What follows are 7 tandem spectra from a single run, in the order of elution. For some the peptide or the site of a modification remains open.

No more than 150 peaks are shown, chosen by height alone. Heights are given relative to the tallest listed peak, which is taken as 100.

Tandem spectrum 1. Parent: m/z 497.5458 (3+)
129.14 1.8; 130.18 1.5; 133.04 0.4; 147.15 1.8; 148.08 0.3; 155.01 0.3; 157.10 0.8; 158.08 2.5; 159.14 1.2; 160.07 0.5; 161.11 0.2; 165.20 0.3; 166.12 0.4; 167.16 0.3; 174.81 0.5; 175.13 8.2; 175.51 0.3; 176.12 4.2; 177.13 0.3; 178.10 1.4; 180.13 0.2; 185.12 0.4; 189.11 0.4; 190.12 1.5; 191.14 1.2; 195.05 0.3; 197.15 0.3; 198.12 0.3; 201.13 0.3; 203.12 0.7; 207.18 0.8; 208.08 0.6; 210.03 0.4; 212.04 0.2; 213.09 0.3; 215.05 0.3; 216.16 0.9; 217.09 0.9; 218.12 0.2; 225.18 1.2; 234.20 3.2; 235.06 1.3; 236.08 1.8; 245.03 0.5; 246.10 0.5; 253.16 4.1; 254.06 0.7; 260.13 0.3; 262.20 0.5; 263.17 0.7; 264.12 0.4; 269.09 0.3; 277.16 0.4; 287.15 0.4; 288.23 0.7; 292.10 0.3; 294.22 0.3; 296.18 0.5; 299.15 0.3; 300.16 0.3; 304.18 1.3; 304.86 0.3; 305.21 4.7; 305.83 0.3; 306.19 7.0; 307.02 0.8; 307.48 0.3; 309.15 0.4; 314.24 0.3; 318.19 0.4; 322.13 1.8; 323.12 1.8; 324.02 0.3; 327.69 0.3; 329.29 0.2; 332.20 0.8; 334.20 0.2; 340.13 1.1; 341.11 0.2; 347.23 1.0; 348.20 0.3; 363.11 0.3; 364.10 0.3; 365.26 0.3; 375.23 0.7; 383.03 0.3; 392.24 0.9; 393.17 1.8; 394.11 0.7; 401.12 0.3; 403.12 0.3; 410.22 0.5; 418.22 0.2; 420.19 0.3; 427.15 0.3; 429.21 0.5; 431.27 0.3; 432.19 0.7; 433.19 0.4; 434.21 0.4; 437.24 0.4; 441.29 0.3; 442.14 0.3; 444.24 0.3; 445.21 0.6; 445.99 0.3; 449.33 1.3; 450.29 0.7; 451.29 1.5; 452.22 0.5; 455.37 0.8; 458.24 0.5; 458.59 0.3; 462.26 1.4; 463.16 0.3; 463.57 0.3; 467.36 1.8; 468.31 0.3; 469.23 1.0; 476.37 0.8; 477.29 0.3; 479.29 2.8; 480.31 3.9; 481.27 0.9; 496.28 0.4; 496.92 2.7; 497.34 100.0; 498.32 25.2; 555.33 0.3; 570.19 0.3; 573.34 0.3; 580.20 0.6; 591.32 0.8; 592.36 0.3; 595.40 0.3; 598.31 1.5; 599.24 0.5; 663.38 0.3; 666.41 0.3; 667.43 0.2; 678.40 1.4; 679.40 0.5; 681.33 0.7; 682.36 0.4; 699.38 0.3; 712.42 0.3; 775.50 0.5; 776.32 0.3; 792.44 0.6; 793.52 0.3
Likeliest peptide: DHSEETNSDELSK
Confidence in the match: secure
Runners-up: -
Theoretical neutral mass: 1489.6169 Da
Intensity explained: 10%
Cleavages seen: 10 of 12
Matched peaks: 147.15 y1; 234.20 y2; 347.23 y3; 476.37 y4; 591.32 y5; 678.40 y6; 792.44 y7; 253.16 b2; 469.23 b4; 598.31 b5; 699.38 b6; 129.14 y1-H2O; 216.16 y2-H2O; 322.13 b3-H2O; 681.33 b6-H2O; 225.18 a2; 477.29 y4 isotope; 592.36 y5 isotope; 599.24 b5 isotope; 679.40 y6 isotope; 682.36 b6-H2O isotope; 793.52 y7 isotope

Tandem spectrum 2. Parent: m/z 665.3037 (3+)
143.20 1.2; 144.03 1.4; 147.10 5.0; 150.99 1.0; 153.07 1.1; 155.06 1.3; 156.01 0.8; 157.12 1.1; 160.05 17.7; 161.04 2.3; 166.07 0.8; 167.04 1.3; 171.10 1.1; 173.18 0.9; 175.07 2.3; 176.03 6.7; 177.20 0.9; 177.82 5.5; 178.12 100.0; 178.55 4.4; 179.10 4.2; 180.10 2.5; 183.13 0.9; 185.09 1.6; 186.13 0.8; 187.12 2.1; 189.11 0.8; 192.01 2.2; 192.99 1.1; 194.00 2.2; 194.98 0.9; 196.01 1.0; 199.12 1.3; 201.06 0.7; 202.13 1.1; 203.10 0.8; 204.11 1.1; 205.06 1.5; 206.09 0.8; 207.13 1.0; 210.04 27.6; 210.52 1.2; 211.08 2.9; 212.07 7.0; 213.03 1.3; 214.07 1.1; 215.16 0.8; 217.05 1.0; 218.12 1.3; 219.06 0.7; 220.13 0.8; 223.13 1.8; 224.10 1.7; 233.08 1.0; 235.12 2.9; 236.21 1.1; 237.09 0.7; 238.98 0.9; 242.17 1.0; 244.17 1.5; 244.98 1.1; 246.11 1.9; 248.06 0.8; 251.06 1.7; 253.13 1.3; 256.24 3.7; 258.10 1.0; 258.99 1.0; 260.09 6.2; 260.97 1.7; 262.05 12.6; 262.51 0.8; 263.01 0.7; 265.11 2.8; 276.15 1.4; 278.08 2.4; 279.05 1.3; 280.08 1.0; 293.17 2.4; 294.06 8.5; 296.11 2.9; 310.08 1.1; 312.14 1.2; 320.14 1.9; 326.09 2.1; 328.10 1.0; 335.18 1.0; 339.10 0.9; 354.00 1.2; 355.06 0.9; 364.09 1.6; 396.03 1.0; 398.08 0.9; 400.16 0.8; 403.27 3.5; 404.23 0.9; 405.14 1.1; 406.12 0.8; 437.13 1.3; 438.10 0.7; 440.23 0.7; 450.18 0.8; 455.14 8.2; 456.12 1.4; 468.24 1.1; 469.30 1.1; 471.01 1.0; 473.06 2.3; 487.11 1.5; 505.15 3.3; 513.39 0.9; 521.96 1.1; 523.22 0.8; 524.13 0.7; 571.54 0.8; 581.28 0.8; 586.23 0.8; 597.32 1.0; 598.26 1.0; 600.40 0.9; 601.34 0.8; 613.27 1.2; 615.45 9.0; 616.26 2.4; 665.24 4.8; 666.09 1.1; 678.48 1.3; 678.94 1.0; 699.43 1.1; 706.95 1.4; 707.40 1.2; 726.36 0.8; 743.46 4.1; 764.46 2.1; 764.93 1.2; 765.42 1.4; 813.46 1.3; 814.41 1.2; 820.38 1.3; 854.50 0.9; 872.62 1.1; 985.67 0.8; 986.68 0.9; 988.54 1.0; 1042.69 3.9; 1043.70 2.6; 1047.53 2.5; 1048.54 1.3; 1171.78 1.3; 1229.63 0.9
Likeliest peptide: SSYEDGPSEGLEKPDGQAK
Confidence in the match: probable
Runners-up: -
Theoretical neutral mass: 1992.8912 Da
Intensity explained: 8%
Cleavages seen: 7 of 18
Matched peaks: 403.27 y4; 615.45 y6; 743.46 y7; 1042.69 y10; 764.46 y15++; 175.07 b2; 505.15 b10++; 404.23 y4 isotope; 616.26 y6 isotope; 1043.70 y10 isotope

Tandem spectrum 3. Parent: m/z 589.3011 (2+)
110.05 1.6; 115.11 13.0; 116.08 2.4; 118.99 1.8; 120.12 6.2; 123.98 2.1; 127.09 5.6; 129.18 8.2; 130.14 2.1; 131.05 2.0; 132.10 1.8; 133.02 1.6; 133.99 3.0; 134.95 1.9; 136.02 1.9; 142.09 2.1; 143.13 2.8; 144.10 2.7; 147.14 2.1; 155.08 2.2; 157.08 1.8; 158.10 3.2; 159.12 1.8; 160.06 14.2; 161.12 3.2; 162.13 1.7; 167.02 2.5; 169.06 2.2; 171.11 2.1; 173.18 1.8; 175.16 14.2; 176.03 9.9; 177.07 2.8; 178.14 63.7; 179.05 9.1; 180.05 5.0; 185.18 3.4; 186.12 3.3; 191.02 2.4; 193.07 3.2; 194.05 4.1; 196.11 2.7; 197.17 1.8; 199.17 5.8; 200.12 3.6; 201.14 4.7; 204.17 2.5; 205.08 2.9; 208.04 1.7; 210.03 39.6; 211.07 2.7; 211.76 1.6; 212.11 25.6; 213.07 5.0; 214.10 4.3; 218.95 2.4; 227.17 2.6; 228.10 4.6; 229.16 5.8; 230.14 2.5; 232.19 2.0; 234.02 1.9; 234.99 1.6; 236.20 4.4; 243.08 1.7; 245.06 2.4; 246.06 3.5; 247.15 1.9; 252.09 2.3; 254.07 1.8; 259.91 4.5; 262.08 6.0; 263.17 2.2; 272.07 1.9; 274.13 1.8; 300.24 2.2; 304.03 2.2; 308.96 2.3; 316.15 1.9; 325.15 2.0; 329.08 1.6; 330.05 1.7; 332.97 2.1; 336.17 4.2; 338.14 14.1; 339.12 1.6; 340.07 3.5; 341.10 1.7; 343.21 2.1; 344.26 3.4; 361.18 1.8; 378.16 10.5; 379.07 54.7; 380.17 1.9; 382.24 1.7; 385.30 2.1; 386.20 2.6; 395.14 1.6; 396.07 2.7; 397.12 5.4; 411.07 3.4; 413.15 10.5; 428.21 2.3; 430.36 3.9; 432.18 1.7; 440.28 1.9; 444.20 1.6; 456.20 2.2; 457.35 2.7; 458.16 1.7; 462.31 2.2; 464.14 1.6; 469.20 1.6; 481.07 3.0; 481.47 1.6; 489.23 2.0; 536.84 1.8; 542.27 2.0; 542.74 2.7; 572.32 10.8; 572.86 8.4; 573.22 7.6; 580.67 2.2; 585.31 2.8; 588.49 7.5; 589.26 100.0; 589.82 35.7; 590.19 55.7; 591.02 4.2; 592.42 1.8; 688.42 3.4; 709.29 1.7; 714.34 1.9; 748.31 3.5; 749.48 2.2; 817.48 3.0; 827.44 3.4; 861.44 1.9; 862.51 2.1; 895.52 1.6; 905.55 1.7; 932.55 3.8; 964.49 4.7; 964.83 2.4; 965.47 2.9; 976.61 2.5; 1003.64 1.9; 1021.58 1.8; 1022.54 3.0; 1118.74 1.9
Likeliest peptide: [Carbamidomethyl]-RFEEELAAR
Confidence in the match: outside chance
Runners-up: -
Matched peaks: 175.16 y1; 246.06 y2; 430.36 y4; 688.42 y6; 817.48 y7; 964.49 y8; 361.18 b2; 748.31 b5; 861.44 b6; 932.55 b7; 229.16 y2-NH3; 413.15 y4-NH3; 343.21 b2-H2O; 344.26 b2-NH3; 462.31 a3; 120.12 immonium F; 749.48 b5 isotope

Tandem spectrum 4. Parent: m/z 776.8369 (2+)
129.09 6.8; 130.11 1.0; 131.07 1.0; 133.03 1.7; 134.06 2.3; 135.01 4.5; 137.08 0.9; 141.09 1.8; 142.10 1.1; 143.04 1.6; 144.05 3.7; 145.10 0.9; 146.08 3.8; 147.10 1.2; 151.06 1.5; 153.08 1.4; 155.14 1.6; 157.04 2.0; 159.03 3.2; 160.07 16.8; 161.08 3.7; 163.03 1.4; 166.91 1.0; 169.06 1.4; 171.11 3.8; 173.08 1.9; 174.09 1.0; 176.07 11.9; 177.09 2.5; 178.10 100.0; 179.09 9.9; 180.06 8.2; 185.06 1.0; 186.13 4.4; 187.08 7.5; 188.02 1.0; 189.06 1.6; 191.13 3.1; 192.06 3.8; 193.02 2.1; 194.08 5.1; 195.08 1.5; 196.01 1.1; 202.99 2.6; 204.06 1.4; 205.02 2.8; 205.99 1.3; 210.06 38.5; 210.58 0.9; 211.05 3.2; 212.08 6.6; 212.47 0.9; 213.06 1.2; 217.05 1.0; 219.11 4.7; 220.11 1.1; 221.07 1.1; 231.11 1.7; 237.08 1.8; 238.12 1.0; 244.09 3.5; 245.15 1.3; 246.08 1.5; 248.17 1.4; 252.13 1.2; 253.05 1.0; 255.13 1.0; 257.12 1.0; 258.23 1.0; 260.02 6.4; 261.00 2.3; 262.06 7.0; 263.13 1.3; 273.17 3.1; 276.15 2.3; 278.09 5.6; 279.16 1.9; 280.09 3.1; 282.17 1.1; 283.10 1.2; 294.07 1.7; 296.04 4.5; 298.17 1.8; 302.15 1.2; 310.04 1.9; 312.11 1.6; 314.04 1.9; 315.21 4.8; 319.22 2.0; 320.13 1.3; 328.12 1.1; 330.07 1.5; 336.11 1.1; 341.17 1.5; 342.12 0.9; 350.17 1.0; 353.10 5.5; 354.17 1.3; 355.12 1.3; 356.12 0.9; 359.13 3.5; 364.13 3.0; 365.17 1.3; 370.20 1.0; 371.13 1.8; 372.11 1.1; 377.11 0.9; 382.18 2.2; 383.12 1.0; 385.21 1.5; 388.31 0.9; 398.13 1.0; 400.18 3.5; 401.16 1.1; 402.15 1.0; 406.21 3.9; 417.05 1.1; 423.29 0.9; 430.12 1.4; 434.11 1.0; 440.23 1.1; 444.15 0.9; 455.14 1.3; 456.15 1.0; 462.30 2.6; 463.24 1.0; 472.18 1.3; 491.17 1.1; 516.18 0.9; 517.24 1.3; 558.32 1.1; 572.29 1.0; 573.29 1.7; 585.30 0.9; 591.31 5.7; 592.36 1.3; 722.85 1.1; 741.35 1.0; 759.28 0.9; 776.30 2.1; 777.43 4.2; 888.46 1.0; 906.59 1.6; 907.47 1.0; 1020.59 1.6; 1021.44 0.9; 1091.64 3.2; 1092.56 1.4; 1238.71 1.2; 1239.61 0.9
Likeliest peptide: ADQFANEWGQSGKD
Confidence in the match: probable
Runners-up: -
Theoretical neutral mass: 1551.6590 Da
Intensity explained: 9%
Cleavages seen: 7 of 13
Matched peaks: 134.06 y1; 262.06 y2; 406.21 y4; 591.31 y6; 1091.64 y10; 187.08 b2; 315.21 b3; 462.30 b4; 244.09 y2-H2O; 463.24 b4 isotope; 592.36 y6 isotope; 1092.56 y10 isotope

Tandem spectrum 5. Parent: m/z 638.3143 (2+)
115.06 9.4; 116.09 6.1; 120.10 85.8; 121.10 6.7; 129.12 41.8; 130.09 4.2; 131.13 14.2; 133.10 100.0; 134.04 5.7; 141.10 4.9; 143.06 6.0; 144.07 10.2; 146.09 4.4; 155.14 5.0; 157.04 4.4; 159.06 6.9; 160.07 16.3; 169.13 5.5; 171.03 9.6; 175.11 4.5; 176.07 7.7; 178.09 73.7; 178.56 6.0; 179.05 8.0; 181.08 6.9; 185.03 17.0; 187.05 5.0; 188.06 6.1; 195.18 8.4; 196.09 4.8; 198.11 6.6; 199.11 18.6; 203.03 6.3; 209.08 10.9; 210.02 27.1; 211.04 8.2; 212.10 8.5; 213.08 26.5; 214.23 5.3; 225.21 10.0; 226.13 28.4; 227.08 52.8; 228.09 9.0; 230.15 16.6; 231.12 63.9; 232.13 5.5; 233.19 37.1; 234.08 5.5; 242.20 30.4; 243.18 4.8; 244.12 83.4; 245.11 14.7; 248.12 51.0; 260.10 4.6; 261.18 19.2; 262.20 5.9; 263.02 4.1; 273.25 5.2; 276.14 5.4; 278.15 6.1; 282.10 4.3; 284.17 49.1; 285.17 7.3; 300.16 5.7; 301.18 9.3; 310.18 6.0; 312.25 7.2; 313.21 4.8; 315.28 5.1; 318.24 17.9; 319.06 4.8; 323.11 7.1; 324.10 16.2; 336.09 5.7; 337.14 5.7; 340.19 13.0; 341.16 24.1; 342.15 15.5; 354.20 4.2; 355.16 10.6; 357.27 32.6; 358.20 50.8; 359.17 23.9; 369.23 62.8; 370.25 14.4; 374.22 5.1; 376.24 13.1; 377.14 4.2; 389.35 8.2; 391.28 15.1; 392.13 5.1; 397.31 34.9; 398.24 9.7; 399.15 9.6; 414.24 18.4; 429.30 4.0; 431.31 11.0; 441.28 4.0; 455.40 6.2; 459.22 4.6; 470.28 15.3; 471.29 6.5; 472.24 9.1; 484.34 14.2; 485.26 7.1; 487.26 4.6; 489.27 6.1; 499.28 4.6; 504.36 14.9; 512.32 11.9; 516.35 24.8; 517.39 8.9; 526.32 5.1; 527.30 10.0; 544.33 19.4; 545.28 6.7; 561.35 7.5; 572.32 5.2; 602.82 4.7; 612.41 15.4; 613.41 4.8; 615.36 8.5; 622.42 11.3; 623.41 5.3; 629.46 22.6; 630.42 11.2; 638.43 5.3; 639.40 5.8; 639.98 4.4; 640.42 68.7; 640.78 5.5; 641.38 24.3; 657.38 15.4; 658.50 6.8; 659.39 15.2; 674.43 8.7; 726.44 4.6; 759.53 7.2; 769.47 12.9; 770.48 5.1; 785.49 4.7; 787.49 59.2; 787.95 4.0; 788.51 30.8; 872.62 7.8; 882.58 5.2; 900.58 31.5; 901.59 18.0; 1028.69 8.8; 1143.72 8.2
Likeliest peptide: KDPEGLFLQDN
Confidence in the match: secure
Runners-up: -
Theoretical neutral mass: 1274.6143 Da
Intensity explained: 34%
Cleavages seen: 9 of 10
Matched peaks: 133.10 y1; 248.12 y2; 376.24 y3; 489.27 y4; 244.12 b2; 341.16 b3; 470.28 b4; 527.30 b5; 640.42 b6; 787.49 b7; 900.58 b8; 1028.69 b9; 1143.72 b10; 115.06 y1-H2O; 230.15 y2-H2O; 472.24 y4-NH3; 226.13 b2-H2O; 227.08 b2-NH3; 323.11 b3-H2O; 324.10 b3-NH3; 622.42 b6-H2O; 769.47 b7-H2O; 882.58 b8-H2O; 629.46 precursor-H2O++; 120.10 immonium F; 377.14 y3 isotope; 901.59 b8 isotope

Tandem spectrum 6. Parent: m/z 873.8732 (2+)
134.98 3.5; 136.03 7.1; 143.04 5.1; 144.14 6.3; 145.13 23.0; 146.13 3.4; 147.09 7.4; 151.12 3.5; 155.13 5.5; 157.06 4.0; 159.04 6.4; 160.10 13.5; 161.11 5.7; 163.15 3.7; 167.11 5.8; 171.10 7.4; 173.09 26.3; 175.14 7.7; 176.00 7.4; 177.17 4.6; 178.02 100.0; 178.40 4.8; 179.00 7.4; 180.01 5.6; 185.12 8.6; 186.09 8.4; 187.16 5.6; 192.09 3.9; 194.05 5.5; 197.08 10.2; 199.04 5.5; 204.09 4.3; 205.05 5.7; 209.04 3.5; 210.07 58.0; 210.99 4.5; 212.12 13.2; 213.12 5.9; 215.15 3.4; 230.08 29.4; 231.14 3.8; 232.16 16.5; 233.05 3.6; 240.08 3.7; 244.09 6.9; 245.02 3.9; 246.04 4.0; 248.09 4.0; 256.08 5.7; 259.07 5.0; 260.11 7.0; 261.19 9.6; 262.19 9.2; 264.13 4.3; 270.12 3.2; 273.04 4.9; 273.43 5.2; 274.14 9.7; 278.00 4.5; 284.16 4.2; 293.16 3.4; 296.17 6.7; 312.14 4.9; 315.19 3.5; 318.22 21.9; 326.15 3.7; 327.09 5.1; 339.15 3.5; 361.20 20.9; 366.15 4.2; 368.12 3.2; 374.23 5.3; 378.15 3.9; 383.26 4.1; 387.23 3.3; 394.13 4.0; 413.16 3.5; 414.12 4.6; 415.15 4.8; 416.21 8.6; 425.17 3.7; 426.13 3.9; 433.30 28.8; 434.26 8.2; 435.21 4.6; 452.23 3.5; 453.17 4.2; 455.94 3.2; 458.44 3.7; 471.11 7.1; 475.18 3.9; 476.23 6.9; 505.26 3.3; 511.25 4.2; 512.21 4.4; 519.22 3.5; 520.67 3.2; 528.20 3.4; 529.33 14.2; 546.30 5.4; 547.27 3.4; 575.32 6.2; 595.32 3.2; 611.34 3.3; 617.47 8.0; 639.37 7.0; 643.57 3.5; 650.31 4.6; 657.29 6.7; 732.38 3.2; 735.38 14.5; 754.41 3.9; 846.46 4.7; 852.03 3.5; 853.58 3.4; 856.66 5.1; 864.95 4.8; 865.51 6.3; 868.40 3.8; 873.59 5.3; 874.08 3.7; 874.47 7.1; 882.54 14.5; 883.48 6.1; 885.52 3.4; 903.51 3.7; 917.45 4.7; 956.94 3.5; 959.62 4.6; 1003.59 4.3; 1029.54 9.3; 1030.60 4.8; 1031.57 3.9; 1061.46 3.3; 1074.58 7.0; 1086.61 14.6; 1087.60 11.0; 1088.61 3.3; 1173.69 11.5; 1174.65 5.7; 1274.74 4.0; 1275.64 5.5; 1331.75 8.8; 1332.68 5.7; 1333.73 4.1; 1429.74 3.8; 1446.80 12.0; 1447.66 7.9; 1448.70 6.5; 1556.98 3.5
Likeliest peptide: TAGAN[Deamidated]GTSGFFC[Carbamidomethyl]VDEGR
Confidence in the match: probable
Runners-up: -
Theoretical neutral mass: 1745.7315 Da
Intensity explained: 27%
Cleavages seen: 14 of 16
Matched peaks: 175.14 y1; 232.16 y2; 361.20 y3; 476.23 y4; 575.32 y5; 735.38 y6; 882.54 y7; 1029.54 y8; 1086.61 y9; 1173.69 y10; 1331.75 y12; 1446.80 y13; 173.09 b2; 230.08 b3; 416.21 b5; 155.13 b2-H2O; 212.12 b3-H2O; 145.13 a2; 546.30 a7; 883.48 y7 isotope; 1030.60 y8 isotope; 1087.60 y9 isotope; 1174.65 y10 isotope; 1332.68 y12 isotope; 1447.66 y13 isotope

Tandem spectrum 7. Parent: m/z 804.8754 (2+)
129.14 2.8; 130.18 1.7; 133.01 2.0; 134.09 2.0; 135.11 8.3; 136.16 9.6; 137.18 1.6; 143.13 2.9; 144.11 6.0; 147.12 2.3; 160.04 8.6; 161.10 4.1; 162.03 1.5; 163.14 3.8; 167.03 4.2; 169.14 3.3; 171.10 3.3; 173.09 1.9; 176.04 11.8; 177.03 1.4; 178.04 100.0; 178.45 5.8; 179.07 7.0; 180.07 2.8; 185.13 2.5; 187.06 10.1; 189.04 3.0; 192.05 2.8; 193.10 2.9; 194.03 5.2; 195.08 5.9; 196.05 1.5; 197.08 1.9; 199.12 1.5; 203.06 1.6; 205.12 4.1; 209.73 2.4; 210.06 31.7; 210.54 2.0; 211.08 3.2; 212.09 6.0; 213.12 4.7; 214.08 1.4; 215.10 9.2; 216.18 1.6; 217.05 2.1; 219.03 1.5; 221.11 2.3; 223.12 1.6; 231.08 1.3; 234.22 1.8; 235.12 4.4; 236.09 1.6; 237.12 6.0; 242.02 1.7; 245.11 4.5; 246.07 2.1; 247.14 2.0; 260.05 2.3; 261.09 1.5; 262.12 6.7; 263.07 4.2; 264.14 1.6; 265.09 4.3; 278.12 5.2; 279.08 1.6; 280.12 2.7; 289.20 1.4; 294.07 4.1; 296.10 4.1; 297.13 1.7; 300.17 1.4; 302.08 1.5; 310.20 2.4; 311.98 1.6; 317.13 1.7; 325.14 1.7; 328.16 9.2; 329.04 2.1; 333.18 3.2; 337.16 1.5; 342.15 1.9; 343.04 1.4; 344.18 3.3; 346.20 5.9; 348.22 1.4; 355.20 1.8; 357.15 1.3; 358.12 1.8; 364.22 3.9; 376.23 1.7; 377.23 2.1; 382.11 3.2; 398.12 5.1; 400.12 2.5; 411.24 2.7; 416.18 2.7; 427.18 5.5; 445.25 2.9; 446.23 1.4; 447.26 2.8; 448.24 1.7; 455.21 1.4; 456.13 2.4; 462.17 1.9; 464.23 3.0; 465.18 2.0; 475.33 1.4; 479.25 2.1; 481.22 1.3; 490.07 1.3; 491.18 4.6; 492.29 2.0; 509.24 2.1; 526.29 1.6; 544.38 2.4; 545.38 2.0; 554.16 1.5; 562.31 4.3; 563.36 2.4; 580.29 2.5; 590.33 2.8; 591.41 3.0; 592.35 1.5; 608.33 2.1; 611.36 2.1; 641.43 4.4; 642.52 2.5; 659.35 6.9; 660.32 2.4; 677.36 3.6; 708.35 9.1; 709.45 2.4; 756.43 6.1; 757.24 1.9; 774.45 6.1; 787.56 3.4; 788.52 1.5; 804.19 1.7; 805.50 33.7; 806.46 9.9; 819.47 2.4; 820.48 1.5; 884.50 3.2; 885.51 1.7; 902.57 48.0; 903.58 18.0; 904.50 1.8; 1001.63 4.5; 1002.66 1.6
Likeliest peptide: VDETYVPPPFSDDK
Confidence in the match: secure
Runners-up: -
Theoretical neutral mass: 1607.7355 Da
Intensity explained: 21%
Cleavages seen: 11 of 13
Matched peaks: 147.12 y1; 262.12 y2; 377.23 y3; 464.23 y4; 611.36 y5; 708.35 y6; 902.57 y8; 215.10 b2; 344.18 b3; 445.25 b4; 608.33 b5; 129.14 y1-H2O; 427.18 b4-H2O; 590.33 b5-H2O; 187.06 a2; 580.29 a5; 136.16 immonium Y; 709.45 y6 isotope; 903.58 y8 isotope

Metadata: Proteolytic enzyme: trypsin. Fragmentation | HCD. Fragments were measured at unit resolution, so match them within 0.5 m/z.